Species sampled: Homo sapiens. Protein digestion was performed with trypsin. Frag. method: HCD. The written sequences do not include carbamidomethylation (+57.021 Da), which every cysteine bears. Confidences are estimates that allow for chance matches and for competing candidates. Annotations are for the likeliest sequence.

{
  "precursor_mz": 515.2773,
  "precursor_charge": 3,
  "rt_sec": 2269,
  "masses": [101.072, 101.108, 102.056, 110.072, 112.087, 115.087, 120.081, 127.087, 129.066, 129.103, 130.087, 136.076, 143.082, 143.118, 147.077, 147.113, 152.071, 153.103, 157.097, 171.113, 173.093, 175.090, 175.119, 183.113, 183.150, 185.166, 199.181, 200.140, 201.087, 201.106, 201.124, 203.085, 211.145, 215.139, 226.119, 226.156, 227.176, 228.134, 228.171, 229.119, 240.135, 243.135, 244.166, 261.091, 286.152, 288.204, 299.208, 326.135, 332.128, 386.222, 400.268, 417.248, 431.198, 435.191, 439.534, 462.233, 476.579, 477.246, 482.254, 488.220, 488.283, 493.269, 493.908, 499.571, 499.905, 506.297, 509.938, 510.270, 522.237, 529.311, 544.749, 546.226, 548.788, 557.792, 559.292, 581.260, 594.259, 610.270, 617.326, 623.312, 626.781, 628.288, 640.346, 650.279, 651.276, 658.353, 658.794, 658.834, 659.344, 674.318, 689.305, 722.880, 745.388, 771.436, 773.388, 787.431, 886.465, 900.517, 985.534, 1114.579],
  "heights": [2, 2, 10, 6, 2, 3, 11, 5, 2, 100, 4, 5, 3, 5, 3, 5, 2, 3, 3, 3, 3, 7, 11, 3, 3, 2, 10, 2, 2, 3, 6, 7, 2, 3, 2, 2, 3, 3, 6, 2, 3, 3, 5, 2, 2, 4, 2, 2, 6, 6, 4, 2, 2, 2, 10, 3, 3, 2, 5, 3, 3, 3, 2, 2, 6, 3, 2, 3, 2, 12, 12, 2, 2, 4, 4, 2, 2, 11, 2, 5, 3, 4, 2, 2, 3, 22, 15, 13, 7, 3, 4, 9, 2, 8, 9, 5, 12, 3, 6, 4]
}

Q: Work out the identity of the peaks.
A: 101.11 -> immonium K, 102.06 -> immonium E, 112.09 -> immonium R-NH3, 129.10 -> y1-H2O+, 130.09 -> y1-NH3+, 147.11 -> y1+, 211.15 -> b2-NH3+, 226.16 -> y2-H2O+, 228.17 -> b2+, 244.17 -> y2+, 299.21 -> b3+, 332.13 -> internal AME, 386.22 -> y6++, 400.27 -> y3+, 431.20 -> internal AMEV, 482.25 -> y12+++, 493.27 -> y8++, 529.31 -> y4+, 548.79 -> y9-H2O++, 557.79 -> y9++, 559.29 -> b5+, 623.31 -> y10++, 640.35 -> b6-H2O+, 658.83 -> y11++, 722.88 -> y12++, 745.39 -> a7+, 771.44 -> y6+, 773.39 -> b7+, 886.47 -> b8+, 985.53 -> y8+, 1114.58 -> y9+

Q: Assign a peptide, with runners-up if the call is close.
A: VKAMEVDIEERPK, probability 0.99